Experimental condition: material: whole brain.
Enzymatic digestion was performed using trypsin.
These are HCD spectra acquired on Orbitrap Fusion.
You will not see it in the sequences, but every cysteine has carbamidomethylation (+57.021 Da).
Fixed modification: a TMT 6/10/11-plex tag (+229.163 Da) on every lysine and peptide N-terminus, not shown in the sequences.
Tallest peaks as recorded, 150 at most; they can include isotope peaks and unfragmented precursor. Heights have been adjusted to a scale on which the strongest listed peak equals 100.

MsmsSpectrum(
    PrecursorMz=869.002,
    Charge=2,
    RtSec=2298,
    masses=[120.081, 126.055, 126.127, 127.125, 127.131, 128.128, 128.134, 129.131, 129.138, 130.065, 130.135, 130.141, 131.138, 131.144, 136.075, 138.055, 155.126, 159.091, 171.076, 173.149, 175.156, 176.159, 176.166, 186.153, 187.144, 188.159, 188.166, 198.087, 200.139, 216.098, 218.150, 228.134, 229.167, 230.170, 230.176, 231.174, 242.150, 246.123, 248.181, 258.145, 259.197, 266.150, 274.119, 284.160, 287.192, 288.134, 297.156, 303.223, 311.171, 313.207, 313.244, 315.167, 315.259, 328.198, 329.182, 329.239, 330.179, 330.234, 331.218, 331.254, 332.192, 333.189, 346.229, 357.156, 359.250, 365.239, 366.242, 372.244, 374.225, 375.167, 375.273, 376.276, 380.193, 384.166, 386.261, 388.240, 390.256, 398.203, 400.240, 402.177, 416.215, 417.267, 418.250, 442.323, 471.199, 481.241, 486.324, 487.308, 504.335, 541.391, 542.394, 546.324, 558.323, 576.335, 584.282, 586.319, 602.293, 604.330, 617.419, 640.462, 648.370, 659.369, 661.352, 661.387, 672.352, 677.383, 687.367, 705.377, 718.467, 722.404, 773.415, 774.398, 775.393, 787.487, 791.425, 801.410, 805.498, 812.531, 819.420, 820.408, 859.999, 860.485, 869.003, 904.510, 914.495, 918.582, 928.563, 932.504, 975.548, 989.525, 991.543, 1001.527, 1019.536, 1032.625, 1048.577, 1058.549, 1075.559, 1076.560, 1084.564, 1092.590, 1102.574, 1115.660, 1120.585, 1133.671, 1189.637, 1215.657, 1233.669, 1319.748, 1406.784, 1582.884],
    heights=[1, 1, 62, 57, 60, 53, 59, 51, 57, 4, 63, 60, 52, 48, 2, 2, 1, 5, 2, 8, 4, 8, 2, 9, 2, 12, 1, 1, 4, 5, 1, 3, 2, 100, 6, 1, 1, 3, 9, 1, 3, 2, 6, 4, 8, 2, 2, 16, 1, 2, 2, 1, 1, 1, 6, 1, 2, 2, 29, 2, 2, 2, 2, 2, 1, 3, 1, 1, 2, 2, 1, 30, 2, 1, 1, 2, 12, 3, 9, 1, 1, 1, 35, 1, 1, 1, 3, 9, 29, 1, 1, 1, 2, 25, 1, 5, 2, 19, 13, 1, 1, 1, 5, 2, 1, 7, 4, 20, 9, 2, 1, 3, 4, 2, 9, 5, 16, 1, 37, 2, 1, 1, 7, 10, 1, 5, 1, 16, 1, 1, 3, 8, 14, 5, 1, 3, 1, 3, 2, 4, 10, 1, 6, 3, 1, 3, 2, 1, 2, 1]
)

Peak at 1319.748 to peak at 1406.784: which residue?
The interval measures 87.036 and matches serine (S), residue mass 87.032.

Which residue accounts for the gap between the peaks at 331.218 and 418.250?
It works out to 87.032, which fits serine (S) (residue mass 87.032).

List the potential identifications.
{"TSWTNLSTIQK": "firm"}

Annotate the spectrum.
126.127 [tag reporter] | 127.125 [tag reporter] | 127.131 [tag reporter] | 128.128 [tag reporter] | 128.134 [tag reporter] | 129.131 [tag reporter] | 129.138 [tag reporter] | 130.135 [tag reporter] | 130.141 [tag reporter] | 131.138 [tag reporter] | 131.144 [tag reporter] | 159.091 [immonium W] | 198.087 [internal TN-H2O] | 200.139 [internal NL-CO] | 216.098 [internal TN] | 228.134 [internal NL] | 230.170 [intact tag] | 231.174 [intact tag M+1] | 242.150 [internal IQ] | 246.123 [internal SW-CO] | 274.119 [internal SW] | 288.134 [internal WT] | 297.156 [internal NLS-H2O] | 303.223 [a1] | 311.171 [internal TNL-H2O] | 315.167 [internal NLS] | 329.182 [internal TNL] | 331.218 [b1] | 357.156 [internal SWT-H2O] | 359.250 [y1-NH3] | 375.167 [internal SWT] | 376.276 [y1] | 384.166 [internal WTN-H2O] | 390.256 [a2] | 400.240 [b2-H2O] | 402.177 [internal WTN] | 416.215 [internal TNLS] | 418.250 [b2] | 486.324 [y2-H2O] | 487.308 [y2-NH3] | 504.335 [y2] | 576.335 [a3] | 586.319 [b3-H2O] | 604.330 [b3] | 617.419 [y3] | 677.383 [a4] | 687.367 [b4-H2O] | 705.377 [b4] | 718.467 [y4] | 787.487 [y5-H2O] | 791.425 [a5] | 801.410 [b5-H2O] | 805.498 [y5] | 819.420 [b5] | 859.999 [p-H2O^2] | 860.485 [p-NH3^2] | 869.003 [p^2] | 904.510 [a6] | 914.495 [b6-H2O] | 918.582 [y6] | 932.504 [b6] | 991.543 [a7] | 1001.527 [b7-H2O] | 1019.536 [b7] | 1032.625 [y7] | 1092.590 [a8] | 1102.574 [b8-H2O] | 1115.660 [y8-H2O] | 1120.585 [b8] | 1133.671 [y8] | 1215.657 [b9-H2O] | 1233.669 [b9] | 1319.748 [y9] | 1406.784 [y10]

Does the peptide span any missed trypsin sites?
There are none.